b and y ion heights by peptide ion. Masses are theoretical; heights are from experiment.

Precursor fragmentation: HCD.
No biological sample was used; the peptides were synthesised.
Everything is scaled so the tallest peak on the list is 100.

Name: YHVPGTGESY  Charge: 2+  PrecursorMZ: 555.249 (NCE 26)
1. 269.1132 : 100% <y2>
2. 182.0812 : 75% <y1>
3. 400.1979 : 65% <b3>
4. 841.3839 : 63% <b8>
5. 928.4159 : 37% <b9>
6. 301.1295 : 29% <b2>
7. 710.2991 : 23% <y7>
8. 464.7116 : 15% <b9^2>
9. 655.3198 : 13% <b6>
10. 712.3413 : 13% <b7>
11. 421.1956 : 10% <b8^2>
12. 554.2722 : 4% <b5>
13. 809.3676 : 3% <y8>
14. 613.2464 : 2% <y6>
15. 455.1772 : 2% <y4>
16. 356.6743 : 1% <b7^2>
17. 946.4265 : 1% <y9>
18. 497.2507 : 1% <b4>

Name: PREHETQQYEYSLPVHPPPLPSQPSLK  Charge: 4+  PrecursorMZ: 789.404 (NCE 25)
1. 580.8373 : 100% <y11^2>
2. 503.7387 : 61% <b8^2>
3. 649.7916 : 49% <b10^2>
4. 585.2703 : 34% <b9^2>
5. 929.0171 : 27% <y17^2>
6. 747.4274 : 27% <y14^2>
7. 997.9714 : 22% <b16^2>
8. 847.4854 : 21% <y16^2>
9. 993.5384 : 21% <y18^2>
10. 1160.6674 : 20% <y11>
11. 439.7094 : 18% <b7^2>
12. 532.3110 : 18% <y10^2>
13. 731.3233 : 18% <b11^2>
14. 1075.0701 : 15% <y19^2>
15. 665.6500 : 14% <b16^3>
16. 1063.6146 : 12% <y10>
17. 756.4250 : 11% <y7>
18. 774.8393 : 11% <b12^2>
19. 444.2816 : 10% <y4>
20. 831.3813 : 10% <b13^2>
21. 878.4115 : 9% <b7>
22. 803.9694 : 7% <y15^2>
23. 750.3529 : 7% <b6>
24. 520.2626 : 6% <b4>
25. 966.5618 : 6% <y9>
26. 375.6801 : 6% <b6^2>
27. 1006.4701 : 5% <b8>
28. 649.3052 : 5% <b5>
29. 649.3668 : 4% <y12^2>
30. 879.9077 : 4% <b14^2>
31. 1139.0994 : 4% <y20^2>
32. 378.7162 : 3% <y7^2>
33. 147.1128 : 3% <y1>
34. 800.3975 : 3% <b20^3>
35. 254.1611 : 2% <b2>
36. 260.1969 : 2% <y2>
37. 325.1562 : 2% <b5^2>
38. 483.7846 : 2% <y9^2>
39. 1661.7554 : 2% <b13>
40. 698.0009 : 2% <b17^3>
41. 383.2037 : 2% <b3>
42. 1200.0925 : 2% <b20^2>
43. 1298.5760 : 1% <b10>
44. 1493.8475 : 1% <y14>
45. 619.6805 : 1% <y17^3>

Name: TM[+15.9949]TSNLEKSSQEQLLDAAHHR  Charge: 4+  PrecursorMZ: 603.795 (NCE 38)
1. 706.3380 : 100% <y6>
2. 591.3110 : 65% <y5>
3. 819.4220 : 58% <y7>
4. 312.1779 : 42% <y2>
5. 249.0903 : 39% <b2>
6. 175.1190 : 39% <y1>
7. 449.2368 : 34% <y3>
8. 520.2739 : 28% <y4>
9. 932.5061 : 26% <y8>
10. 225.1220 : 22% <y3^2>
11. 410.2146 : 19% <y7^2>
12. 296.1591 : 19% <y5^2>
13. 353.6726 : 12% <y6^2>
14. 746.3686 : 10% <y13^2>
15. 350.1380 : 9% <b3>
16. 260.6406 : 9% <y4^2>
17. 466.7567 : 8% <y8^2>
18. 810.4161 : 8% <y14^2>
19. 595.3073 : 7% <y10^2>
20. 1060.5647 : 6% <y9>
21. 551.2130 : 6% <b5>
22. 659.3363 : 6% <y17^3>
23. 659.3365 : 6% <y11^2>
24. 664.2971 : 5% <b6>
25. 874.9374 : 4% <y15^2>
26. 1189.6073 : 4% <y10>
27. 676.8035 : 4% <b12^2>
28. 702.8525 : 4% <y12^2>
29. 621.3220 : 3% <y16^3>
30. 931.4794 : 3% <y16^2>
31. 540.6132 : 2% <y14^3>
32. 612.2823 : 2% <b11^2>
33. 1352.5999 : 2% <b12>
34. 530.7859 : 2% <y9^2>
35. 504.7370 : 2% <b9^2>

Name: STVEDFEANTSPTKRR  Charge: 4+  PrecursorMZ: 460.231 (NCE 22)
1. 515.7913 : 100% <y9^2>
2. 480.2727 : 73% <y8^2>
3. 550.6129 : 28% <y14^3>
4. 423.2512 : 26% <y7^2>
5. 580.3126 : 24% <y10^2>
6. 711.3602 : 24% <y12^2>
7. 532.2249 : 17% <b5>
8. 189.0870 : 15% <b2>
9. 679.2933 : 12% <b6>
10. 372.7274 : 11% <y6^2>
11. 344.1966 : 10% <y9^3>
12. 775.8815 : 9% <y13^2>
13. 808.3359 : 8% <b7>
14. 653.8467 : 7% <y11^2>
15. 517.5901 : 5% <y13^3>
16. 417.1980 : 5% <b4>
17. 320.5175 : 4% <y8^3>
18. 436.2336 : 4% <y11^3>
19. 329.2114 : 3% <y5^2>
20. 288.1554 : 2% <b3>
21. 474.5759 : 2% <y12^3>
22. 387.2108 : 2% <y10^3>
23. 584.2955 : 1% <y15^3>
24. 175.1190 : 1% <y1>
25. 879.3730 : 1% <b8>
26. 282.5032 : 1% <y7^3>
27. 993.4160 : 1% <b9>

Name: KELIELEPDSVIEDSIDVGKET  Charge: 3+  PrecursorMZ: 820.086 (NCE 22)
1. 963.4630 : 100% <y9>
2. 963.4832 : 100% <b17^2>
3. 434.2245 : 96% <y4>
4. 1170.0968 : 88% <b21^2>
5. 648.3199 : 86% <y6>
6. 855.4822 : 78% <b7>
7. 1092.5055 : 76% <y10>
8. 1253.6624 : 66% <b11>
9. 120.0655 : 53% <y1>
10. 849.4276 : 46% <b15^2>
11. 1013.0173 : 41% <b18^2>
12. 683.8768 : 37% <b12^2>
13. 802.3885 : 36% <y15^2>
14. 1205.5896 : 34% <y11>
15. 533.2930 : 32% <y5>
16. 848.4360 : 30% <y8>
17. 613.3555 : 27% <b5>
18. 484.3130 : 27% <b4>
19. 761.4039 : 26% <y7>
20. 627.3348 : 25% <b11^2>
21. 603.2985 : 24% <y11^2>
22. 249.1081 : 24% <y2>
23. 1105.5756 : 24% <b20^2>
24. 805.9116 : 22% <b14^2>
25. 1154.5940 : 22% <b10>
26. 377.2031 : 20% <y3>
27. 726.4396 : 20% <b6>
28. 748.3981 : 17% <b13^2>
29. 577.8006 : 13% <b10^2>
30. 1366.7465 : 12% <b12>

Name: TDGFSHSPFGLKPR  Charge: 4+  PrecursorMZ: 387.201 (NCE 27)
1. 482.2492 : 100% <y13^3>
2. 443.9069 : 99% <y12^3>
3. 375.8770 : 44% <y10^3>
4. 451.2664 : 43% <y8^2>
5. 563.3118 : 42% <y10^2>
6. 272.1693 : 36% <y7^3>
7. 272.1717 : 36% <y2>
8. 570.3722 : 34% <y5>
9. 814.4934 : 26% <y7>
10. 400.2667 : 24% <y3>
11. 175.1190 : 23% <y1>
12. 519.7958 : 21% <y9^2>
13. 424.8998 : 21% <y11^3>
14. 346.8663 : 21% <y9^3>
15. 217.0819 : 19% <b2>
16. 407.7503 : 17% <y7^2>
17. 901.5254 : 14% <y8>
18. 717.4406 : 11% <y6>
19. 285.6897 : 11% <y5^2>
20. 513.3508 : 9% <y4>
21. 636.8460 : 8% <y11^2>
22. 359.2239 : 7% <y6^2>
23. 665.3568 : 4% <y12^2>
24. 257.1790 : 4% <y4^2>
25. 274.1034 : 3% <b3>

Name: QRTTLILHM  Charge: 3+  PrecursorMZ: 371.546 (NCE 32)
1. 287.1172 : 100% <y2>
2. 487.2623 : 40% <b4>
3. 400.2013 : 37% <y3>
4. 600.3464 : 19% <b5>
5. 150.0583 : 18% <y1>
6. 513.2853 : 16% <y4>
7. 386.2146 : 9% <b3>
8. 285.1670 : 6% <b2>

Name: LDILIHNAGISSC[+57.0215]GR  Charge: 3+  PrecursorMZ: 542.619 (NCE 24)
1. 566.2351 : 100% <y5>
2. 699.3695 : 99% <y13^2>
3. 756.8830 : 79% <y14^2>
4. 642.8275 : 65% <y12^2>
5. 947.5309 : 49% <b9>
6. 229.1183 : 43% <b2>
7. 586.2855 : 38% <y11^2>
8. 529.7435 : 26% <y10^2>
9. 479.2031 : 24% <y4>
10. 342.2024 : 18% <b3>
11. 474.2691 : 18% <b9^2>
12. 392.1711 : 13% <y3>
13. 283.6212 : 11% <y5^2>
14. 736.3406 : 11% <y7>
15. 1060.6150 : 11% <b10>
16. 890.5094 : 10% <b8>
17. 921.4207 : 10% <y9>
18. 807.3777 : 9% <y8>
19. 175.1190 : 9% <y1>

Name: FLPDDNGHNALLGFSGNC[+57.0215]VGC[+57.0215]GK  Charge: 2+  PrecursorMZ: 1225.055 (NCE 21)
1. 1094.9785 : 100% <y21^2>
2. 1142.4717 : 29% <y11>
3. 421.1864 : 21% <y4>
4. 931.4252 : 20% <y18^2>
5. 1307.6378 : 19% <b12>
6. 1194.5538 : 17% <b11>
7. 1255.5558 : 15% <y12>
8. 938.3818 : 14% <y9>
9. 988.9387 : 13% <y19^2>
10. 896.3897 : 8% <b8>
11. 1081.4697 : 8% <b10>
12. 1511.7278 : 8% <b14>
13. 1553.7198 : 6% <y15>
14. 1368.6399 : 6% <y13>
15. 851.3499 : 6% <y8>
16. 1010.4326 : 5% <b9>
17. 364.1649 : 5% <y3>
18. 1152.0021 : 4% <b22^2>
19. 1439.6770 : 4% <y14>
20. 1364.6593 : 4% <b13>
21. 680.2855 : 4% <y6>
22. 520.2548 : 3% <y5>
23. 1085.4503 : 3% <y10>
24. 1123.4913 : 3% <b21^2>
25. 588.2664 : 3% <b5>
26. 261.1598 : 3% <b2>
27. 204.1343 : 3% <y2>
28. 1861.8433 : 3% <y18>
29. 1151.5206 : 2% <y22^2>
30. 1598.7598 : 2% <b15>
31. 1747.8003 : 2% <y17>
32. 1769.8242 : 2% <b17>
33. 702.3093 : 2% <b6>

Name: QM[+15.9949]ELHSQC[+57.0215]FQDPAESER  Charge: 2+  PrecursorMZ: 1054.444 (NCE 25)
1. 688.3260 : 100% <y6>
2. 1420.5620 : 25% <b11>
3. 1453.6012 : 16% <y12>
4. 795.8337 : 11% <y13^2>
5. 655.2868 : 11% <b5>
6. 803.3530 : 11% <y7>
7. 391.1936 : 10% <y3>
8. 1238.5106 : 9% <y10>
9. 1590.6602 : 9% <y13>
10. 852.3757 : 7% <y14^2>
11. 175.1190 : 6% <y1>
12. 931.4116 : 5% <y8>
13. 518.2279 : 5% <b4>
14. 1366.5692 : 4% <y11>
15. 1078.4800 : 4% <y9>
16. 1305.5350 : 4% <b10>
17. 870.3774 : 4% <b7>
18. 405.1439 : 4% <b3>
19. 742.3188 : 3% <b6>
20. 520.2361 : 3% <y4>
21. 916.8970 : 3% <y15^2>
22. 1703.7443 : 2% <y14>
23. 1030.4081 : 2% <b8>
24. 304.1616 : 2% <y2>
25. 1933.7692 : 2% <b16>
26. 990.4147 : 2% <y16^2>
27. 1177.4764 : 1% <b9>
28. 276.1013 : 1% <b2>
29. 1717.6945 : 1% <b14>

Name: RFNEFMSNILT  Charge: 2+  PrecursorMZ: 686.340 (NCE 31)
1. 1026.4462 : 100% <b8>
2. 1139.5303 : 51% <b9>
3. 694.3307 : 27% <b5>
4. 825.3712 : 24% <b6>
5. 570.2687 : 19% <b9^2>
6. 233.1496 : 17% <y2>
7. 547.2623 : 12% <b4>
8. 912.4033 : 12% <b7>
9. 413.1892 : 8% <b6^2>
10. 347.6690 : 6% <b5^2>
11. 456.7053 : 4% <b7^2>
12. 120.0655 : 3% <y1>
13. 513.7267 : 3% <b8^2>
14. 1252.6143 : 2% <b10>
15. 418.2197 : 1% <b3>

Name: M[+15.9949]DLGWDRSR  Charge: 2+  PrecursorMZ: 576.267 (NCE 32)
1. 445.2356 : 100% <y7^2>
2. 418.2521 : 12% <y3>
3. 263.0696 : 6% <b2>
4. 175.1190 : 5% <y1>
5. 262.1510 : 4% <y2>
6. 376.1537 : 4% <b3>
7. 502.7491 : 4% <y8^2>
8. 388.6935 : 3% <y6^2>
9. 776.3798 : 2% <y6>
10. 533.2791 : 1% <y4>
11. 433.1751 : 1% <b4>
12. 734.2814 : 1% <b6>
13. 360.1828 : 1% <y5^2>
14. 977.4146 : 1% <b8>
15. 1004.4908 : 1% <y8>
16. 619.2545 : 1% <b5>
17. 889.4639 : 1% <y7>
18. 719.3583 : 1% <y5>
19. 267.1432 : 1% <y4^2>
20. 890.3825 : 1% <b7>

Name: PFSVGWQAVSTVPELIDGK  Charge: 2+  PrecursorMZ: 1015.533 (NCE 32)
1. 771.4247 : 100% <y7>
2. 332.1605 : 26% <b3>
3. 1058.5729 : 23% <y10>
4. 319.1612 : 21% <y3>
5. 204.1343 : 16% <y2>
6. 245.1284 : 16% <b2>
7. 1228.6783 : 15% <y12>
8. 432.2453 : 13% <y4>
9. 1157.6412 : 12% <y11>
10. 545.3293 : 12% <y5>
11. 873.4254 : 10% <b8>
12. 972.4938 : 10% <b9>
13. 802.3882 : 9% <b7>
14. 870.4931 : 9% <y8>
15. 674.3297 : 9% <b6>
16. 1356.7369 : 8% <y13>
17. 1599.8376 : 8% <y15>
18. 971.5408 : 7% <y9>
19. 431.2289 : 6% <b4>
20. 488.2504 : 5% <b5>
21. 1542.8163 : 5% <y14>
22. 147.1128 : 3% <y1>
23. 1259.6418 : 2% <b12>
24. 1160.5735 : 2% <b11>